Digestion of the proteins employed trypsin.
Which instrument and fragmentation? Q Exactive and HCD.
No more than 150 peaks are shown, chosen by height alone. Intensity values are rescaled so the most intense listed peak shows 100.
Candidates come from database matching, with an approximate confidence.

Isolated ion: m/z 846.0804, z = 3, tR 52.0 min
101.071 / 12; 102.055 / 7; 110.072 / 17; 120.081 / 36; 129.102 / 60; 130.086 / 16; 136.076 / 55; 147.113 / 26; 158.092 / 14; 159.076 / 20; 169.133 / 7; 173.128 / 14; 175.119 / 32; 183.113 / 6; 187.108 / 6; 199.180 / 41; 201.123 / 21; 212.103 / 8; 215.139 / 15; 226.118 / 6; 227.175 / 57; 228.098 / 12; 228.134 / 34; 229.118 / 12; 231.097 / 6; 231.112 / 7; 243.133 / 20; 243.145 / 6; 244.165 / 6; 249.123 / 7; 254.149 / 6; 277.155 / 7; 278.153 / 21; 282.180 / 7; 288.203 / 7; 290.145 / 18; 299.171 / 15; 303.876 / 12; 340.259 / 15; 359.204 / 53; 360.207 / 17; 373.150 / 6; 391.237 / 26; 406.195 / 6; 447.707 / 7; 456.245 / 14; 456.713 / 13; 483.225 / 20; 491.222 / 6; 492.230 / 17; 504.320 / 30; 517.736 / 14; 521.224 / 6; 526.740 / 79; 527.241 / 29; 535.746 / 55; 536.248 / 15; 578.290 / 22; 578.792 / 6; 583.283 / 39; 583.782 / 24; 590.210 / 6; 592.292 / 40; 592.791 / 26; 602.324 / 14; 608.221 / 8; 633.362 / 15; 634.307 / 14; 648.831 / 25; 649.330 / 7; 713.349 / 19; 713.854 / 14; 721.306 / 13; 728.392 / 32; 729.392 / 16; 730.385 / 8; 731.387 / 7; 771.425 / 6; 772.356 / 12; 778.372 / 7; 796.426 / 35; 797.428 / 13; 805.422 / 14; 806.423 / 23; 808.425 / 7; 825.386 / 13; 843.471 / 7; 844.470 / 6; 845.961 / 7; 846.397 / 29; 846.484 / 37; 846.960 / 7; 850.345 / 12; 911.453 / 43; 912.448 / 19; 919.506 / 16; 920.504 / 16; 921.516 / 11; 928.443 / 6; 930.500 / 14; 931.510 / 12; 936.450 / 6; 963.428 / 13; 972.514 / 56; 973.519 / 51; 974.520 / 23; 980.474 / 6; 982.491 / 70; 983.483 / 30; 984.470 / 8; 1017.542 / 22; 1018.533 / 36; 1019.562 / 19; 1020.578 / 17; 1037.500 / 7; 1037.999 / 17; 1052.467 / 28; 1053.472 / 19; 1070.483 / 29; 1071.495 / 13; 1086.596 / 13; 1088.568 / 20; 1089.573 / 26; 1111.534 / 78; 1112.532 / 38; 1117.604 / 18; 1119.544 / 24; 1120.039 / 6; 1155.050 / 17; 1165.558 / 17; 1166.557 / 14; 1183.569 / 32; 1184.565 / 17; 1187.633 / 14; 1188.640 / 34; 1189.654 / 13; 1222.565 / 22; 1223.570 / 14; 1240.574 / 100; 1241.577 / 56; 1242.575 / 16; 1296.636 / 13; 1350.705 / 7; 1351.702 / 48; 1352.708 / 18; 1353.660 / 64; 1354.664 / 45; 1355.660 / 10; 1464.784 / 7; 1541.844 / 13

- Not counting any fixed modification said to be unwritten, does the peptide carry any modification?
  None.

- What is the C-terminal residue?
  K, lysine.

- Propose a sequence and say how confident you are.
  NKHGETSASASLLEEADYELLMK
Probability: 99%

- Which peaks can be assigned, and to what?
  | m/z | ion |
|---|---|
| 147.113 | y1+ |
| 278.153 | y2+ |
| 391.237 | y3+ |
| 504.320 | y4+ |
| 633.362 | y5+ |
| 796.426 | y6+ |
| 911.453 | y7+ |
| 982.491 | y8+ |
| 1111.534 | y9+ |
| 1240.574 | y10+ |
| 1353.660 | y11+ |
| 243.145 | b2+ |
| 825.386 | b8+ |
| 456.713 | b9++ |
| 492.230 | b10++ |
| 1070.483 | b11+ |
| 535.746 | b11++ |
| 1183.569 | b12+ |
| 592.292 | b12++ |
| 648.831 | b13++ |
| 713.349 | b14++ |
| 129.102 | y1-H2O+ |
| 130.086 | y1-NH3+ |
| 1222.565 | y10-H2O+ |
| 226.118 | b2-NH3+ |
| 447.707 | b9-H2O++ |
| 483.225 | b10-H2O++ |
| 1052.467 | b11-H2O+ |
| 526.740 | b11-H2O++ |
| 1165.558 | b12-H2O+ |
| 583.283 | b12-H2O++ |
| 159.076 | internal SA |
| 173.128 | internal SL-CO |
| 183.113 | internal SL-H2O |
| 199.180 | internal LL-CO |
| 201.123 | internal SL |
| 215.139 | internal LE-CO |
| 227.175 | internal LL |
| 231.097 | internal ET |
| 243.133 | internal LE |
| 406.195 | internal YEL |
| 521.224 | internal DYEL |
| 102.055 | imm. E |
| 110.072 | imm. H |
| 136.076 | imm. Y |
| 527.241 | b11-H2O++ 13C |
| 536.248 | b11++ 13C |
| 583.782 | b12-H2O++ 13C |
| 592.791 | b12++ 13C |
| 649.330 | b13++ 13C |
| 713.854 | b14++ 13C |
| 797.428 | y6+ 13C |
| 912.448 | y7+ 13C |
| 1053.472 | b11-H2O+ 13C |
| 1071.495 | b11+ 13C |
| 1112.532 | y9+ 13C |
| 1166.557 | b12-H2O+ 13C |
| 1184.565 | b12+ 13C |
| 1223.570 | y10-H2O+ 13C |
| 1241.577 | y10+ 13C |
| 1242.575 | y10+ 13C2 |
| 1354.664 | y11+ 13C |
| 1355.660 | y11+ 13C2 |

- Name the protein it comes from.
  Titin (TTN, Q8WZ42), residues 1160 to 1182.

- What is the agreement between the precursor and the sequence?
  The mass error is +1.2 ppm, as the calculated m/z is 846.0794.

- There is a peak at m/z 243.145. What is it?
  The signal at m/z 243.145 is annotated b2+: the first 2 residues (NK), charge 1+.

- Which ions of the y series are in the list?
  y1, y2, y3, y4, y5, y6, y7, y8, y9, y10 and y11.